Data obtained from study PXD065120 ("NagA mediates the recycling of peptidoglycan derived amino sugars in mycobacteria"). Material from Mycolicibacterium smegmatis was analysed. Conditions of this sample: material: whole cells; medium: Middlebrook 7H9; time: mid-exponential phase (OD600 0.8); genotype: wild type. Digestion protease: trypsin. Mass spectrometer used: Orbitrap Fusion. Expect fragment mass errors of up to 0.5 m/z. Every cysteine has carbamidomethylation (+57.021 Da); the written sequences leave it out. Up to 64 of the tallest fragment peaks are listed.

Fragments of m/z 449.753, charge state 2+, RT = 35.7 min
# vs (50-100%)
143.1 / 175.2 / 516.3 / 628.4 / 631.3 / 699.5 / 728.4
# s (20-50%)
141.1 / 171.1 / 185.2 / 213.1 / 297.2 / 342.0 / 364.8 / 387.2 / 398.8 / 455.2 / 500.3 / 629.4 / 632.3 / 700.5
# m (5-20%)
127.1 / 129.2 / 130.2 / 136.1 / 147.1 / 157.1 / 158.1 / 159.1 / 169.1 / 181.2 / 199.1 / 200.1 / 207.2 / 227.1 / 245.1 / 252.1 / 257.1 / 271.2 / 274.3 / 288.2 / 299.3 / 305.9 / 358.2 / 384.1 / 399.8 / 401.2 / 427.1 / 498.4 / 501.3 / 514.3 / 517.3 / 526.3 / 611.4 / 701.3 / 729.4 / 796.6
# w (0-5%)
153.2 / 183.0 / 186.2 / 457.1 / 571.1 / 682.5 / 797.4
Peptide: AVPDELVR
Conf.: 99%
Alternative assignments: nothing close
Modifications: none
Chemical formula: C39H67N11O13
Theoretical neutral mass: 897.4920 Da
Explained intensity: 43%
Protein: Luciferase-like oxidoreductase (MSMEI_6425, I7GFZ2)
Species: Mycolicibacterium smegmatis
Measured neutral mass: 897.491 Da
Residues the ladder does not order: A1-V2
Fragment annotation: a2 143.1, b2-18 153.2, y1-18 157.1, b2 171.1, y1 175.2, y2 274.3, y6(2+) 364.8, y3 387.2, y4 516.3, y4 iso1 517.3, y5 631.3, y5 iso1 632.3, y6 728.4, y6 iso1 729.4